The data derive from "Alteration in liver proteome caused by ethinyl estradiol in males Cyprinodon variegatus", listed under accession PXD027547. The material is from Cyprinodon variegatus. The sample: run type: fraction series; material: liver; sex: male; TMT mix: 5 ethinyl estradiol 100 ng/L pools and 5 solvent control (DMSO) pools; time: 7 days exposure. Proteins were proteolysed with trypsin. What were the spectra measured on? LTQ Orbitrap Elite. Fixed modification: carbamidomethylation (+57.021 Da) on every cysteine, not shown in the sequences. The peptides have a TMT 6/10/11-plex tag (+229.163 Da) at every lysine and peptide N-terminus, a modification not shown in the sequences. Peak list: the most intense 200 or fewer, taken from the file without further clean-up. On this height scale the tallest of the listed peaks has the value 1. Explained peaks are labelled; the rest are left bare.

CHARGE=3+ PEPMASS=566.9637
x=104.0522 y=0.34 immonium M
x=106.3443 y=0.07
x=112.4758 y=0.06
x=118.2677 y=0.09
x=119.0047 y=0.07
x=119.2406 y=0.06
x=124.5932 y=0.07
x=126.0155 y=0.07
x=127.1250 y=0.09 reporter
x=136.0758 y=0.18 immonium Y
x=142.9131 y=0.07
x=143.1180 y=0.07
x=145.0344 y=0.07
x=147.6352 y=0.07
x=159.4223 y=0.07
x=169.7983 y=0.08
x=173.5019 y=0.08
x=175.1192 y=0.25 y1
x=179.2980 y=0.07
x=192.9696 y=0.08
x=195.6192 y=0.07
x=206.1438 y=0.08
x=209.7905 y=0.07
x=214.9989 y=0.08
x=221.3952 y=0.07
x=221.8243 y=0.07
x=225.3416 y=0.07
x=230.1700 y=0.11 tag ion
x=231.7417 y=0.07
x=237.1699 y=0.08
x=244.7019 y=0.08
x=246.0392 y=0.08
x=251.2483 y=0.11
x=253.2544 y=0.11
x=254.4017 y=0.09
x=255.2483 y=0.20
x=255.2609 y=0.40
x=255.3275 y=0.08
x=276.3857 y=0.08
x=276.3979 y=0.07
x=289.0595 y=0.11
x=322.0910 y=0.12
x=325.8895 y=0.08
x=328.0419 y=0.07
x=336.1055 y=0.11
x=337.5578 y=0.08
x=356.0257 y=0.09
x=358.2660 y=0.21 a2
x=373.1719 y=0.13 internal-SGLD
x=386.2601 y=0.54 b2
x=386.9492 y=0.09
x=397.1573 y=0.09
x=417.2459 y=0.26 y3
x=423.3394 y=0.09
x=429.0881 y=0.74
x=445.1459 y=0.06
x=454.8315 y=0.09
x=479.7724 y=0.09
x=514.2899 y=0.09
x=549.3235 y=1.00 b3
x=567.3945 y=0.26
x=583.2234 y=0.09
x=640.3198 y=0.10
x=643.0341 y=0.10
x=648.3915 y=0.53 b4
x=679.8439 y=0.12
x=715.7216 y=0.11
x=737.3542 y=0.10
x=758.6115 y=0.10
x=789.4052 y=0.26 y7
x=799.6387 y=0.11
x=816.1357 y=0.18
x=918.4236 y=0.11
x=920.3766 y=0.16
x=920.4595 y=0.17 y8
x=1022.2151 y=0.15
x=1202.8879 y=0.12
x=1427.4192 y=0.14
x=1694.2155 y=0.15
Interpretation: GVYVMMSGLDLER - secure, 99%
Modified residues: only the fixed ones | Calculated monoisotopic mass: 1697.8684 Da | Explained intensity: 36% | Protein match: Isovaleryl-CoA dehydrogenase, mitochondrial (A0A3Q2E138) | Protein's organism: Cyprinodon variegatus | Observed mass: 1697.869 Da